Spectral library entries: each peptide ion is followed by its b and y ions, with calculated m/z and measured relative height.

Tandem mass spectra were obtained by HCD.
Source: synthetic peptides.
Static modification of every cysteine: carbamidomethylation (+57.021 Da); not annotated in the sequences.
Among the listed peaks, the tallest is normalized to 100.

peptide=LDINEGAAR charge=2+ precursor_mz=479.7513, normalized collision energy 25
175.119 = 3 [y1]
229.118 = 49 [b2]
246.156 = 6 [y2]
309.154 = 2 [y6++]
317.193 = 4 [y3]
342.202 = 10 [b3]
365.696 = 29 [y7++]
374.215 = 51 [y4]
423.209 = 2 [y8++]
456.245 = 7 [b4]
503.257 = 40 [y5]
585.288 = 7 [b5]
617.300 = 100 [y6]
642.309 = 1 [b6]
713.346 = 6 [b7]
730.384 = 72 [y7]
845.411 = 44 [y8]

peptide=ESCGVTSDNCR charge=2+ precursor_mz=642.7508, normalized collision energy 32
175.119 = 3 [y1]
335.150 = 4 [y2]
377.113 = 2 [b3]
434.134 = 7 [b4]
449.193 = 11 [y3]
534.714 = 4 [y9++]
564.219 = 11 [y4]
651.252 = 28 [y5]
752.299 = 100 [y6]
851.368 = 7 [y7]
908.389 = 30 [y8]
1068.420 = 5 [y9]

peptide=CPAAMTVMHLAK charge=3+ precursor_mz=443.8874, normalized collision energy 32
147.113 = 100 [y1]
218.150 = 26 [y2]
234.650 = 18 [y4++]
258.091 = 11 [b2]
300.170 = 13 [y5++]
329.128 = 37 [b3]
331.234 = 32 [y3]
400.165 = 36 [b4]
465.749 = 9 [y8++]
468.293 = 45 [y4]
531.205 = 14 [b5]
599.333 = 74 [y5]
632.253 = 13 [b6]
698.402 = 28 [y6]
799.449 = 36 [y7]
930.490 = 10 [y8]
1001.527 = 9 [y9]
1072.564 = 9 [y10]

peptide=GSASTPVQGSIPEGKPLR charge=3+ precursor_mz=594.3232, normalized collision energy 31
145.061 = 10 [b2]
175.119 = 5 [y1]
216.098 = 5 [b3]
285.690 = 3 [y5++]
303.130 = 6 [b4]
385.256 = 18 [y3]
398.737 = 45 [y7++]
404.178 = 4 [b5]
527.306 = 12 [y10++]
570.372 = 14 [y5]
591.336 = 28 [y11++]
640.870 = 9 [y12++]
689.396 = 96 [y13++]
699.415 = 8 [y6]
739.920 = 21 [y14++]
783.436 = 8 [y15++]
796.468 = 100 [y7]
909.552 = 9 [y8]
996.584 = 7 [y9]
1053.605 = 30 [y10]
1181.664 = 15 [y11]
1280.732 = 2 [y12]

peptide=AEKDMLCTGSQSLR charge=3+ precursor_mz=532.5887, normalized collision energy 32
175.119 = 31 [y1]
201.087 = 13 [b2]
288.128 = 2 [b5++]
288.203 = 6 [y2]
374.701 = 2 [y7++]
375.235 = 35 [y3]
444.209 = 12 [b4]
454.716 = 6 [y8++]
503.294 = 29 [y4]
511.258 = 3 [y9++]
575.249 = 38 [b5]
590.326 = 51 [y5]
647.347 = 100 [y6]
688.333 = 40 [b6]
698.340 = 9 [y12++]
748.395 = 93 [y7]
848.364 = 9 [b7]
908.425 = 25 [y8]
1152.550 = 2 [y10]

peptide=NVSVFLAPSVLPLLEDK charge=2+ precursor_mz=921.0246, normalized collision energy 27
147.113 = 1 [y1]
214.119 = 17 [b2]
262.140 = 2 [y2]
301.151 = 5 [b3]
391.182 = 2 [y3]
400.219 = 4 [b4]
504.266 = 2 [y4]
547.287 = 7 [b5]
555.824 = 2 [y10++]
591.342 = 1 [y11++]
617.350 = 1 [y5]
660.372 = 8 [b6]
714.403 = 34 [y6]
731.409 = 12 [b7]
827.487 = 7 [y7]
828.461 = 2 [b8]
915.493 = 1 [b9]
926.556 = 1 [y8]
1013.588 = 2 [y9]
1014.562 = 1 [b10]
1110.641 = 100 [y10]
1127.646 = 1 [b11]
1181.678 = 40 [y11]
1294.762 = 17 [y12]
1441.830 = 20 [y13]
1540.899 = 3 [y14]
1627.931 = 5 [y15]

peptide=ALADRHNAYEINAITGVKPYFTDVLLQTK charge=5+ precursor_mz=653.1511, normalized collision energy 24
147.113 = 5 [y1]
185.128 = 6 [b2]
248.160 = 8 [y2]
256.166 = 1 [b3]
301.697 = 10 [y5++]
351.231 = 6 [y6++]
371.193 = 1 [b4]
376.219 = 10 [y3]
389.701 = 2 [b7++]
408.745 = 1 [y7++]
425.220 = 3 [b8++]
456.893 = 7 [b12+++]
459.269 = 5 [y8++]
480.572 = 12 [b13+++]
489.303 = 51 [y4]
506.752 = 5 [b9++]
518.267 = 2 [b14+++]
551.950 = 14 [b15+++]
571.273 = 22 [b10++]
602.387 = 60 [y5]
614.335 = 4 [y10++]
627.815 = 27 [b11++]
664.353 = 2 [b6]
684.836 = 50 [b12++]
701.456 = 16 [y6]
720.355 = 100 [b13++]
726.909 = 2 [y12++]
733.383 = 9 [b20+++]
776.443 = 2 [y13++]
776.897 = 16 [b14++]
778.395 = 4 [b7]
782.406 = 5 [b21+++]
804.953 = 14 [y14++]
816.483 = 16 [y7]
827.421 = 6 [b15++]
849.433 = 7 [b8]
854.431 = 21 [b23+++]
855.477 = 68 [y15++]
905.466 = 6 [b17++]
912.019 = 4 [y16++]
917.530 = 6 [y8]
1281.143 = 2 [b23++]
1324.715 = 4 [y11]

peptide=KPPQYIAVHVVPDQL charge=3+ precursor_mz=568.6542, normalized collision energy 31
132.102 = 36 [y1]
226.155 = 6 [b2]
260.160 = 3 [y2]
307.668 = 1 [b5++]
364.211 = 1 [b6++]
451.266 = 4 [b4]
472.240 = 4 [y4]
517.793 = 92 [b9++]
567.327 = 100 [b10++]
614.330 = 6 [b5]
616.861 = 92 [b11++]
665.388 = 2 [b12++]
722.901 = 37 [b13++]
727.414 = 3 [b6]
786.930 = 12 [b14++]
798.451 = 3 [b7]
897.519 = 14 [b8]
906.504 = 1 [y8]
1034.578 = 4 [b9]
1133.647 = 4 [b10]
1232.715 = 12 [b11]

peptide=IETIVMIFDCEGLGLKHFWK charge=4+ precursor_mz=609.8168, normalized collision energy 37
147.113 = 92 [y1]
243.134 = 84 [b2]
333.192 = 100 [y2]
344.182 = 46 [b3]
457.266 = 42 [b4]
480.261 = 47 [y3]
556.334 = 39 [b5]
617.319 = 59 [y4]
687.375 = 29 [b6]
687.853 = 94 [y11++]
745.366 = 99 [y12++]
818.901 = 86 [y13++]
915.520 = 90 [y7]
1085.625 = 75 [y9]

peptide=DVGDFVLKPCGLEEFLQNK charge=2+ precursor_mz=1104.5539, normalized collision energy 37
147.113 = 17 [y1]
215.103 = 64 [b2]
261.156 = 63 [y2]
272.124 = 38 [b3]
387.151 = 100 [b4]
389.214 = 21 [y3]
502.298 = 27 [y4]
534.219 = 94 [b5]
619.298 = 7 [y10++]
633.288 = 45 [b6]
649.367 = 21 [y5]
746.372 = 9 [b7]
778.409 = 15 [y6]
907.452 = 10 [y7]
971.520 = 5 [b9]
1077.557 = 18 [y9]
1334.641 = 66 [y11]
1462.736 = 15 [y12]

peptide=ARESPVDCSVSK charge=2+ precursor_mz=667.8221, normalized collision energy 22
147.113 = 16 [y1]
228.146 = 4 [b2]
234.145 = 51 [y2]
357.188 = 5 [b3]
444.220 = 5 [b4]
580.276 = 85 [y5]
594.769 = 5 [b11++]
640.341 = 16 [b6]
755.368 = 100 [b7]
915.399 = 5 [b8]
1002.431 = 13 [b9]
1101.499 = 45 [b10]
1188.531 = 15 [b11]

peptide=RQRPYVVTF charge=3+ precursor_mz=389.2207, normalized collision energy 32
166.086 = 100 [y1]
267.134 = 12 [y2]
351.196 = 32 [b5++]
400.730 = 50 [b6++]
450.264 = 38 [b7++]
500.788 = 11 [b8++]
800.453 = 8 [b6]